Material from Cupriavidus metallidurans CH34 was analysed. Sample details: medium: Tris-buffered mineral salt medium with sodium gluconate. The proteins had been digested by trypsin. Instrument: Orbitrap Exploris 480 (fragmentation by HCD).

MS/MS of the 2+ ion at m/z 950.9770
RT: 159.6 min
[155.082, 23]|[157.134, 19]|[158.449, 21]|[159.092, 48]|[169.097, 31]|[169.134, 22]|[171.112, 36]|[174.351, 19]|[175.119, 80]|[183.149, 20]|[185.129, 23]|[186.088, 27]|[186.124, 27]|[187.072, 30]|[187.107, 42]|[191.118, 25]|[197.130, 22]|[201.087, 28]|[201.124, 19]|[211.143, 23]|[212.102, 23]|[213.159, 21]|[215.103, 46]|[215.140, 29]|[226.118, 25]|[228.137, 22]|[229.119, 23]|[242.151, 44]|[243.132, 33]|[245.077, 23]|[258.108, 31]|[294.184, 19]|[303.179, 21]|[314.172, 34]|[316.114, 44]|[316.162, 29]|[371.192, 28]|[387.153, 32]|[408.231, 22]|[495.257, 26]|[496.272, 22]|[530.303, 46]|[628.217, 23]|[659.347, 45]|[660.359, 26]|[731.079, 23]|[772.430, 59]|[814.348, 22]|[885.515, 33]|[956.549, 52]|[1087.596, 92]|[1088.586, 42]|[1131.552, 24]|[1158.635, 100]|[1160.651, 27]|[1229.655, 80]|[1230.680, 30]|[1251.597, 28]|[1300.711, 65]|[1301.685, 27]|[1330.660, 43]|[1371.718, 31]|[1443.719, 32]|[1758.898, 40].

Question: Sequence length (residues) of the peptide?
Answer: Peptide length = 18 residues.

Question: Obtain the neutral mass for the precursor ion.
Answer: 1899.939 Da [(m/z − 1.00728) × 2].

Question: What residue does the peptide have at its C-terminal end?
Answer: R, that is, arginine.

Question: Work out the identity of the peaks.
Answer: 175.12 y(1) +R, 303.18 y(2) +Q, 530.30 y(4) +NI, 659.35 y(5) +E, 772.43 y(6) +I, 885.52 y(7) +L, 956.55 y(8) +A, 1087.60 y(9) +M, 1158.64 y(10) +A, 1229.66 y(11) +A, 1300.71 y(12) +A, 1371.72 y(13) +A, 215.10 b(2) +DV, 814.35 b(9), 187.11 a(2), 316.11 internal ADE, 387.15 internal ADEA

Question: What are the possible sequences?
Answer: DVADEAAAAMALIENIQR [confident]

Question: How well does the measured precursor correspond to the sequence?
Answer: Calculation gives m/z 950.9753, hence an error of +1.8 ppm.

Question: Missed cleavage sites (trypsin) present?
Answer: There are none.

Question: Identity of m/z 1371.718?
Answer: m/z: 1371.718 | Ion: y(13) | Description: the last 13 residues (AAAAMALIENIQR), charge 1+

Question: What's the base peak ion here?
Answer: The m/z 1158.635 peak is y(10), meaning the last 10 residues (AMALIENIQR), charge 1+.